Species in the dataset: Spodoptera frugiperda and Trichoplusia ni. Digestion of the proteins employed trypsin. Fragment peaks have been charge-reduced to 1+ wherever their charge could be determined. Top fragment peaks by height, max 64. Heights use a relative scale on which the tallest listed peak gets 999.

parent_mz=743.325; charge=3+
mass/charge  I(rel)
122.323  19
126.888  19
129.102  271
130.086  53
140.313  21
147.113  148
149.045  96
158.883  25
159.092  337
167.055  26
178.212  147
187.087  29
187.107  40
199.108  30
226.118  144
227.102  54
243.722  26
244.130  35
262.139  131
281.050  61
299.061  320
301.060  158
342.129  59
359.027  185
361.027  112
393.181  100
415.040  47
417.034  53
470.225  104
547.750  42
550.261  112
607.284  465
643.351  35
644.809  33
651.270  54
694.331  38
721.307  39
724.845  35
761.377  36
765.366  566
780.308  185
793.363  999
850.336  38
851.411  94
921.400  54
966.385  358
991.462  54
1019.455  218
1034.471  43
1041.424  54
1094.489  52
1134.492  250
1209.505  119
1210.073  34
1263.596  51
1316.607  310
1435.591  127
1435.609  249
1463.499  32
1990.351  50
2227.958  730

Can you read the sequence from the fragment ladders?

From precursor m/z 743.325 and charge 3+, the neutral mass comes to 2226.953 Da.

From a start of water plus a proton (19.018), the y ions read from the C-terminal end:
y1 147.113: +128.095 = K
y2 262.139: +115.026 = D
y3 393.181: +131.042 = M
y5 651.270: +258.089 = perhaps E + E
y6 780.308: +129.038 = E
y7 966.385: +186.077 = W
y8 1094.489: +128.104 = K
y9 1209.505: +115.016 = D
y11 1435.609: +226.104 = a gap that fits E + P (order open)
MH+ exceeds the last y ion by 792.35, corresponding to a gap, left open

Starting from a proton (1.007), the b series reads from the N-terminus:
b ion 550.261: +549.254 = a gap, left open
b ion 607.284: +57.023 = G
b ion 793.363: +186.079 = W
b ion 1019.455: +226.092 = a gap that fits E + P (order open)
b ion 1134.492: +115.037 = D

What the steps support is [549.254]GW[226.092]DKWE[258.089]MDK; they leave the rest open.

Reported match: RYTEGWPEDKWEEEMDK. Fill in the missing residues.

RYTE weighs 549.255, for the gap of 549.254.
PE weighs 226.095, for the gap of 226.092.
EE weighs 258.085, for the gap of 258.089.
Peptide mass: 2226.953 Da (calculated).

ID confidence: 99%
Peak identities:
129.102 → y1-18
130.086 → y1-17
147.113 → y1
159.092 → Imm-W
199.108 → internal PE-28
227.102 → internal PE
244.130 → y2-18
262.139 → y2
342.129 → internal PED
393.181 → y3
470.225 → internal PEDK
547.750 → y8^2+
550.261 → b4
607.284 → b5
651.270 → y5
724.845 → b11^2+
765.366 → a6
780.308 → y6
793.363 → b6
966.385 → y7
991.462 → a8
1019.455 → b8
1041.424 → b16^2+
1094.489 → y8
1134.492 → b9
1209.505 → y9
1435.609 → y11
2227.958 → prec